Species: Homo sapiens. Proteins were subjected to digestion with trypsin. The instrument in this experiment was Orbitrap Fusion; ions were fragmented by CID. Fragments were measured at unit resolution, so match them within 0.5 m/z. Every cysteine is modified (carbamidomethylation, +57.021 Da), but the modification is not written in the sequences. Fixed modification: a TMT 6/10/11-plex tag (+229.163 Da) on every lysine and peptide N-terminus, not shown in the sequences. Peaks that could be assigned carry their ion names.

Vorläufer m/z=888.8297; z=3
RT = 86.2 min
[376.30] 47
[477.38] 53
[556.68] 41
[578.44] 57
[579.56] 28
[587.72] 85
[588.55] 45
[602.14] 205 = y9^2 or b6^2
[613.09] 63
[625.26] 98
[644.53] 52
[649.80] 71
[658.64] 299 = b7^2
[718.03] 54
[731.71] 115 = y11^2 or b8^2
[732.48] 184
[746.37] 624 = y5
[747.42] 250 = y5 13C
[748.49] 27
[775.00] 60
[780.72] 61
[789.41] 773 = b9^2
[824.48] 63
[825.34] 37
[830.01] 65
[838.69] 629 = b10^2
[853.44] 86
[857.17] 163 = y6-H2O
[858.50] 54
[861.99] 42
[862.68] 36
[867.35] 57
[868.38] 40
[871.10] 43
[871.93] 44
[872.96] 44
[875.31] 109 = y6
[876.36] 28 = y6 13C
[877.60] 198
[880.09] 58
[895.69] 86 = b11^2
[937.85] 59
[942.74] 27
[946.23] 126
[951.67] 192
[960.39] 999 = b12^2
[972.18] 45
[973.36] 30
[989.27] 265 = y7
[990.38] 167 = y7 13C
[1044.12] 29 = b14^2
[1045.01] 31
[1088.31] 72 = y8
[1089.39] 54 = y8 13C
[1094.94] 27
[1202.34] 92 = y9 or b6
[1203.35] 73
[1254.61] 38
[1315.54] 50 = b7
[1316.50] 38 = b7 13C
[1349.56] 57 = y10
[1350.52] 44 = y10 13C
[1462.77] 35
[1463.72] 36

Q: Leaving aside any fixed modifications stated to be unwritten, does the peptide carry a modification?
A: The answer is no.

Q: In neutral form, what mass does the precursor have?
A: It comes to 2663.467 Da, via (m/z − 1.00728) × 3.

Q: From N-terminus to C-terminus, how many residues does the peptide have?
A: Length: 17 residues.

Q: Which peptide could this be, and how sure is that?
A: KINNNCIFNVNEPATTK
Match confidence: very strong, 99%

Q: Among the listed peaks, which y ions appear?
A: y5, y6, y7, y8 and y10.

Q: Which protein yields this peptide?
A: Dihydroxyacetone phosphate acyltransferase (GNPAT, O15228), residues 645 to 661.

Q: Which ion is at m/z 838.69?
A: The ion at m/z 838.69 is b10^2, corresponding to the first 10 residues (KINNNCIFNV), charge 2+.

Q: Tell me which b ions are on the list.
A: b7, b9, b10, b11, b12 and b14.